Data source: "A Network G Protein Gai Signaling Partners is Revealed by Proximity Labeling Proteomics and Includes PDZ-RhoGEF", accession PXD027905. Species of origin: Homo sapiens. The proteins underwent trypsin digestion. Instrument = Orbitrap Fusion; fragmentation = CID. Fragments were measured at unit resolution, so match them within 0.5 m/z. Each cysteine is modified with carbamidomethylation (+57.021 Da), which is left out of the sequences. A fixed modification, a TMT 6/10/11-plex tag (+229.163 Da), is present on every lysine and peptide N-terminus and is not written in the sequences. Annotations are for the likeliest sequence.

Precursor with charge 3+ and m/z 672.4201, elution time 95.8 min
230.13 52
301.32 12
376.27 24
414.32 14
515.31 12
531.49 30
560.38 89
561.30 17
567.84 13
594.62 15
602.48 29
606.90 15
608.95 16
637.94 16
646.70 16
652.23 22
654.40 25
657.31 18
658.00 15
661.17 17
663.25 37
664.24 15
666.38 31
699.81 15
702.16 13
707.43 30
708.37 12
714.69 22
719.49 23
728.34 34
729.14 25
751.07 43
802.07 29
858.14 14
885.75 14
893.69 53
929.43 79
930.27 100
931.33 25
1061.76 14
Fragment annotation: 376.27 y1+, 560.38 y3+, 1061.76 y6+, 531.49 y6++, 707.43 y10++, 751.07 y11++, 858.14 y13++, 301.32 b1+, 414.32 b2+, 515.31 b3+, 728.34 b11++, 719.49 b11-H2O++, 602.48 b4+ or y8++, 666.38 precursor-H2O+++, 561.30 y3+ isotope
Shortlist:
- AITSPLAAGSKPSK [high]
Mods: only the fixed ones | Elemental formula: C82[13C]12H162N19[15N]3O25 | Theoretical neutral mass: 2014.2395 Da | Error: -0.5 ppm | Intensity explained: 38% | Bond coverage: 7 of 13 | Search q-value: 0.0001 | Source protein: HMG domain-containing protein 4 (HMGXB4, Q9UGU5) | Stretches of unproven order: P5-A8, G9-K11, P12-S13